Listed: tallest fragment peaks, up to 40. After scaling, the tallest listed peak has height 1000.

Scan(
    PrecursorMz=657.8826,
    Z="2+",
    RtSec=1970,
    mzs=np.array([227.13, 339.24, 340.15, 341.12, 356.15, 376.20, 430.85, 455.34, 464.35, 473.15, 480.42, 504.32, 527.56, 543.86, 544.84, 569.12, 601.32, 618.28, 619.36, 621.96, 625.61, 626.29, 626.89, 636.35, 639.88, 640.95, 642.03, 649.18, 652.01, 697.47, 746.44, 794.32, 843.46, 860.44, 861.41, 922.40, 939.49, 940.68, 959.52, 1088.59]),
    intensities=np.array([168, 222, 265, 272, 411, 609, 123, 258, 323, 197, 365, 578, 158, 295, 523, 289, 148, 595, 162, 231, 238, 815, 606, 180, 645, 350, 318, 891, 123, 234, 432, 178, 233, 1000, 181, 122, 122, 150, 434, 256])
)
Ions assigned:
y5	860.44
prec-H2O++	649.18
y1	376.20
y3	618.28
y2	504.32
y7++	544.84
y6	959.52
y4	746.44
b3	356.15
y6++	480.42
b4	455.34
y7	1088.59
b6	697.47
y5-NH3	843.46
y5 isotope	861.41
b7-NH3	794.32
b2	227.13
y3 isotope	619.36
y3-NH3 or y8++	601.32
y5++	430.85
b8-NH3	922.40
b8	939.49
Proposed peptides:
* IIEVNQNQK[TMT6plex] [0.99]
PTMs: a TMT 6/10/11-plex tag on K9
Intensity explained: 59%
Bond coverage: 7 of 8
From protein: Transcription intermediary factor 1-alpha (TRIM24, O15164)
Residues: 295-303
Protein's organism: Homo sapiens
Observed mass: 1313.751 Da
Residues whose order the peaks leave open: none

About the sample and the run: The biological material was derived from Homo sapiens. Live SH-SY5Y cells treated with probe (5 µM) ± competitor (25 µM) 30 min; lysis, CuAAC click to biotin-azide, MeOH/CHCl3 precipitation, reduction/alkylation, streptavidin enrichment, on-bead trypsin digestion, TMT labelling, fractionation; Orbitrap Fusion Lumos. Digestion protease: trypsin. The measurements used Orbitrap Fusion Lumos as the mass spectrometer and CID for fragmentation. Fragments were measured at unit resolution, so match them within 0.5 m/z.